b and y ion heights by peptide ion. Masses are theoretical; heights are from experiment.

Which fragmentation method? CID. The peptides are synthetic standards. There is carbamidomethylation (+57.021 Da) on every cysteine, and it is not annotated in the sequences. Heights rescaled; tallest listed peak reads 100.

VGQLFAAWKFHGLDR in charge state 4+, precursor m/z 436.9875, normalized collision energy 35
1148.625, 1 b10
1058.553, 1 y8
873.462, 1 b8
872.474, 1 y7
744.379, 1 y6
730.893, 5 y12^2
728.398, 1 b13^2
687.382, 1 b7
674.352, 7 y11^2
643.346, 1 b11^2
616.345, 1 b6
600.817, 5 y10^2
597.310, 1 y5
565.299, 4 y9^2
549.291, 100 y14^3
545.308, 1 b5
530.284, 35 y13^3
501.282, 1 b9^2
485.935, 1 b13^3
460.251, 2 y4
449.903, 8 y11^3
448.240, 1 b12^3
436.741, 1 y7^2
429.233, 1 b11^3
403.230, 1 y3
400.881, 4 y10^3
398.240, 5 b4
377.202, 2 y9^3
372.693, 1 y6^2
353.523, 1 y8^3
299.159, 1 y5^2
291.496, 1 y7^3
290.146, 1 y2
285.156, 2 b3
248.798, 1 y6^3
230.629, 1 y4^2
202.119, 1 y3^2
199.775, 1 y5^3
175.119, 1 y1
157.097, 2 b2

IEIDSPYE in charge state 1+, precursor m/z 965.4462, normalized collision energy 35
852.362, 4 y7
818.393, 45 b7
723.320, 28 y6
655.330, 7 b6
610.235, 12 y5
558.277, 27 b5
495.209, 30 y4
471.245, 2 b4
408.177, 100 y3
356.218, 2 b3
311.124, 8 y2

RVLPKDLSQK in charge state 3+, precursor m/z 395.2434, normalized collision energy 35
928.546, 1 y8
909.552, 1 b8
822.520, 1 b7
815.462, 2 y7
718.409, 3 y6
709.436, 2 b6
594.409, 8 b5
590.314, 58 y5
519.309, 12 b9^2
514.311, 1 y9^2
475.287, 25 y4
466.314, 7 b4
464.777, 1 y8^2
455.279, 4 b8^2
411.763, 10 b7^2
408.235, 7 y7^2
369.261, 100 b3
362.203, 18 y3
359.708, 1 y6^2
355.221, 37 b6^2
297.708, 11 b5^2
295.661, 1 y5^2
275.171, 1 y2
256.177, 5 b2
238.147, 1 y4^2
233.660, 1 b4^2
185.134, 1 b3^2
147.113, 6 y1
138.089, 1 y2^2

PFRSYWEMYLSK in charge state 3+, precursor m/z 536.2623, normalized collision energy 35
1260.551, 3 b9
1206.550, 1 y9
1119.518, 1 y8
1097.487, 7 b8
966.447, 20 b7
956.455, 11 y7
837.404, 31 b6
770.375, 69 y6
755.363, 94 y11^2
730.837, 10 b11^2
687.321, 10 b10^2
681.829, 34 y10^2
651.325, 41 b5
641.333, 100 y5
630.779, 18 b9^2
603.779, 1 y9^2
560.263, 1 y8^2
549.247, 23 b8^2
510.292, 57 y4
488.262, 5 b4
483.727, 68 b7^2
478.731, 9 y7^2
419.206, 67 b6^2
401.230, 8 b3
385.691, 2 y6^2
347.229, 17 y3
326.166, 19 b5^2
321.170, 6 y5^2
255.650, 2 y4^2
245.128, 3 b2
244.634, 2 b4^2
234.145, 18 y2
201.118, 3 b3^2
174.118, 1 y3^2

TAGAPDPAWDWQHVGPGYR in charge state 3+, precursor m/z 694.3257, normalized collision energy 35
1296.564, 1 b12
1214.570, 1 y10
1099.543, 1 y9
990.461, 1 y18^2
982.427, 1 b10
954.942, 41 y17^2
953.929, 1 b18^2
926.432, 2 y16^2
913.464, 1 y8
890.913, 100 y15^2
872.397, 1 b17^2
867.400, 1 b9
842.387, 1 y14^2
795.360, 1 b15^2
785.405, 10 y7
784.873, 10 y13^2
766.849, 1 b14^2
736.347, 1 y12^2
717.315, 1 b13^2
700.828, 1 y11^2
681.320, 1 b8
648.346, 1 y6
610.283, 1 b7
607.789, 1 y10^2
550.275, 1 y9^2
549.278, 1 y5
513.230, 1 b6
492.257, 1 y4
457.236, 1 y8^2
398.203, 1 b5
395.204, 1 y3
393.206, 1 y7^2
338.182, 1 y2
324.677, 1 y6^2
301.151, 6 b4
275.143, 1 y5^2
246.632, 1 y4^2
230.114, 2 b3

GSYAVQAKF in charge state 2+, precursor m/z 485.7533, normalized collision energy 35
826.446, 4 y7
805.420, 100 b8
677.325, 17 b7
663.382, 8 y6
606.288, 7 b6
592.345, 14 y5
493.277, 7 y4
478.230, 23 b5
457.243, 2 y8^2
413.727, 16 y7^2
403.214, 28 b8^2
379.161, 12 b4
365.218, 8 y3
308.124, 3 b3
296.676, 1 y5^2
294.181, 9 y2
166.086, 39 y1
145.061, 1 b2

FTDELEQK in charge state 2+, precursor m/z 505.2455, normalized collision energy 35
863.378, 10 b7
862.415, 14 y7
761.368, 100 y6
735.320, 7 b6
646.341, 10 y5
606.277, 6 b5
517.298, 10 y4
493.193, 6 b4
431.711, 1 y7^2
404.214, 9 y3
381.187, 1 y6^2
364.150, 4 b3
323.674, 1 y5^2
275.171, 7 y2
259.153, 1 y4^2
249.123, 26 b2
147.113, 1 y1

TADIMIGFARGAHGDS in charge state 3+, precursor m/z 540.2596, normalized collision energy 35
1218.568, 1 y12
1087.528, 1 y11
974.444, 1 y10
920.455, 1 b9
917.422, 1 y9
849.417, 1 b8
770.354, 1 y8
759.362, 5 y15^2
723.843, 100 y14^2
702.349, 1 b7
699.317, 1 y7
671.340, 3 b13^2
666.330, 8 y13^2
645.328, 1 b6
609.788, 14 y12^2
567.292, 1 b11^2
544.268, 1 y11^2
543.216, 1 y6
487.726, 8 y10^2
486.194, 1 y5
459.215, 2 y9^2
415.157, 1 y4
401.203, 2 b4
385.681, 1 y8^2
350.162, 1 y7^2
288.119, 4 b3
278.098, 1 y3
272.112, 1 y6^2
221.077, 1 y2
208.082, 1 y4^2
173.092, 3 b2

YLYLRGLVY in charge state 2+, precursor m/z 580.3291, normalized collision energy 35
996.588, 2 y8
978.577, 100 b8
883.504, 89 y7
879.509, 59 b7
766.425, 2 b6
720.440, 23 y6
709.403, 17 b5
607.356, 14 y5
553.302, 4 b4
498.797, 1 y8^2
489.792, 76 b8^2
451.255, 4 y4
442.255, 8 y7^2
440.258, 18 b7^2
440.218, 18 b3
394.234, 2 y3
383.716, 1 b6^2
355.205, 1 b5^2
281.150, 27 y2
277.155, 27 b2
182.081, 23 y1

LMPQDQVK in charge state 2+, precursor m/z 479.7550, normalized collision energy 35
845.419, 1 y7
812.397, 1 b7
714.378, 62 y6
617.325, 1 y5
585.270, 1 b5
489.267, 1 y4
470.243, 5 b4
423.213, 1 y7^2
374.240, 2 y3
357.693, 100 y6^2
342.185, 1 b3
309.166, 1 y5^2
246.181, 2 y2
245.137, 16 y4^2
245.132, 16 b2
147.113, 1 y1